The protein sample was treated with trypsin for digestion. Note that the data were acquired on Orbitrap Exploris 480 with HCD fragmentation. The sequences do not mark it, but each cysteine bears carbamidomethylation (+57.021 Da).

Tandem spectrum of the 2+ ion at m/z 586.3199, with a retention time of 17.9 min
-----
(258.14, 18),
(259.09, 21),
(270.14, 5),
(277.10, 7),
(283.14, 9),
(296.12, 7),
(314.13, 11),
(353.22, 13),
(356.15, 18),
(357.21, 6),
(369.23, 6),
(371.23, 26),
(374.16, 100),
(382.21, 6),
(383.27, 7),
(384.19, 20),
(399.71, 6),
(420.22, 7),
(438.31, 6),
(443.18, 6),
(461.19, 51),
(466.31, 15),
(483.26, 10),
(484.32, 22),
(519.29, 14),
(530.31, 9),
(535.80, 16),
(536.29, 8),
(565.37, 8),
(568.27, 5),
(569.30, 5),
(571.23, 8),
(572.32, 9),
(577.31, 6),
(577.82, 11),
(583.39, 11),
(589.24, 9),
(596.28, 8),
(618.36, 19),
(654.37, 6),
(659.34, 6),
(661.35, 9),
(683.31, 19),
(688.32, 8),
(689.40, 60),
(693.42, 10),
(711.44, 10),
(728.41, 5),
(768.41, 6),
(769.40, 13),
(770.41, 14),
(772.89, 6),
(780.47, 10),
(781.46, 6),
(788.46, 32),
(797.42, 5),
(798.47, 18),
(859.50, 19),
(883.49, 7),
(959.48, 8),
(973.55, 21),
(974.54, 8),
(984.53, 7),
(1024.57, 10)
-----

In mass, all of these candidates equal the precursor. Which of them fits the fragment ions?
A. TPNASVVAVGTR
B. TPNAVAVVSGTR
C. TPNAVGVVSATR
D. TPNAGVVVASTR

It is B, TPNAVAVVSGTR. Ion matches (b and y): 5 for A, 10 for B, 7 for C and 5 for D.

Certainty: 0.90
Labelled peaks: 283.14 int. PNA; 296.12 b3-NH3+; 357.21 int. AVVS; 382.21 int. PNAV; 384.19 b4+; 420.22 y4+; 483.26 b5+; 519.29 y5+; 535.80 y11++; 577.82 prec-NH3++; 618.36 y6+; 689.40 y7+; 788.46 y8+; 859.50 y9+; 973.55 y10+